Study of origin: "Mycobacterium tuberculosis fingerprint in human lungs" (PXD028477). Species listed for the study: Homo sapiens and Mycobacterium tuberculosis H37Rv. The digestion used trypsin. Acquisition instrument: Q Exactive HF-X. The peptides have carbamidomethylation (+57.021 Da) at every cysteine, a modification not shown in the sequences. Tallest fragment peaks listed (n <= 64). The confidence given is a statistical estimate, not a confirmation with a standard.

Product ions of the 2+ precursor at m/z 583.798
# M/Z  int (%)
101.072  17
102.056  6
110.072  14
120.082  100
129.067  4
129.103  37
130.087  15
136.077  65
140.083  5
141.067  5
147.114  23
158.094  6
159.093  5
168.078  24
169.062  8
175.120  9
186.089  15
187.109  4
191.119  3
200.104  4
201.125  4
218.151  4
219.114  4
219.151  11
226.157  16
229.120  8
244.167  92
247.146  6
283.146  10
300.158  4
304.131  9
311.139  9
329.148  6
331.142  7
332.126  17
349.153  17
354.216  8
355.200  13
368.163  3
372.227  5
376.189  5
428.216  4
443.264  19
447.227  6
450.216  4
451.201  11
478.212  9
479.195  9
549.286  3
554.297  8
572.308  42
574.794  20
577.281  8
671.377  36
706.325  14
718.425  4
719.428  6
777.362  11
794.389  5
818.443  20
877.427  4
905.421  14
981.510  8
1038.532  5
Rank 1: QGYFVEAQPK (99%)
Mods: none; Theoretical neutral mass: 1165.5768 Da; Cleavages seen: 9 of 9; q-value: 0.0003; Protein: Serum amyloid P-component (APCS, P02743); Position in protein: 140-149; Order not shown by the fragments: none
Annotated peaks:
147.114,y1
244.167,y2
372.227,y3
443.264,y4
572.308,y5
671.377,y6
818.443,y7
981.510,y8
1038.532,y9
186.089,b2
349.153,b3
129.103,y1-H2O
130.087,y1-NH3
226.157,y2-H2O
354.216,y3-H2O
355.200,y3-NH3
554.297,y5-H2O
168.078,b2-H2O
169.062,b2-NH3
331.142,b3-H2O
332.126,b3-NH3
478.212,b4-H2O
479.195,b4-NH3
577.281,b5-H2O
706.325,b6-H2O
777.362,b7-H2O
905.421,b8-H2O
101.072,a1
158.094,a2
574.794,p-H2O²⁺
200.104,internal AQ
201.125,internal VE-CO
219.151,internal FV-CO
229.120,internal VE
247.146,internal FV
283.146,internal YF-CO
300.158,internal VEA
311.139,internal YF
329.148,internal EAQ
368.163,internal GYF
376.189,internal FVE
428.216,internal VEAQ
447.227,internal FVEA
102.056,E immonium
120.082,F immonium
136.077,Y immonium